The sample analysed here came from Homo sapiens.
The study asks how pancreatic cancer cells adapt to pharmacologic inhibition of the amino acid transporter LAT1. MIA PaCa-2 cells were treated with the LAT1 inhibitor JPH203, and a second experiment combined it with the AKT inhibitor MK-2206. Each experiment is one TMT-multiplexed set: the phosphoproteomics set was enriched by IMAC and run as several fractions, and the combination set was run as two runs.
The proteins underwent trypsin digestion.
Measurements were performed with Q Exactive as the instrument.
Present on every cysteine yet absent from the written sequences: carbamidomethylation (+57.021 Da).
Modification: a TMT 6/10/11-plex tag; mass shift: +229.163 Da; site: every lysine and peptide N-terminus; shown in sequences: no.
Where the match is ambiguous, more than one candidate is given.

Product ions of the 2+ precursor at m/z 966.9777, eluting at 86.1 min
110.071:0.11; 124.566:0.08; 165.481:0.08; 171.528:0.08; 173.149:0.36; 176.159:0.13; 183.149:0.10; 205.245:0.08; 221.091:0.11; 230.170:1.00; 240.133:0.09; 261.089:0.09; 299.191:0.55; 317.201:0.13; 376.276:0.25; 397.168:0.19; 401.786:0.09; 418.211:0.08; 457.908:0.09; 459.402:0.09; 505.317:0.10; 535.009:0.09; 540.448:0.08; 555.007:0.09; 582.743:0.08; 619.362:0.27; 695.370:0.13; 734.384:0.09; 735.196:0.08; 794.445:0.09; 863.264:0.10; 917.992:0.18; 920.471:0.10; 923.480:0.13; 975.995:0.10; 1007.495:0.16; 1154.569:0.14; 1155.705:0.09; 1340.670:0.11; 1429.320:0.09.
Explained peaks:
intact tag 230.17
y1 376.28
b1 397.17
y2 505.32
y3 619.36
y4 734.38
precursor-98^2+ 917.99
y5 920.47
y6 1007.50
y7 1154.57
y9 1340.67
ID: S(ph)PVSVFSWDNEK
Match probability: 99%
Elemental formula: C79[13C]8H132N17[15N]2O28P; Error: -1.4 ppm; Cleavages seen: 9 of 11; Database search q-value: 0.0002; From protein: Aurora kinase A- and ninein-interacting protein (AUNIP, Q9H7T9); Protein positions: 267-278; Organism: Homo sapiens; Neutral mass: 1931.941 Da; Residues whose order the peaks leave open: P2-V3, S4-V5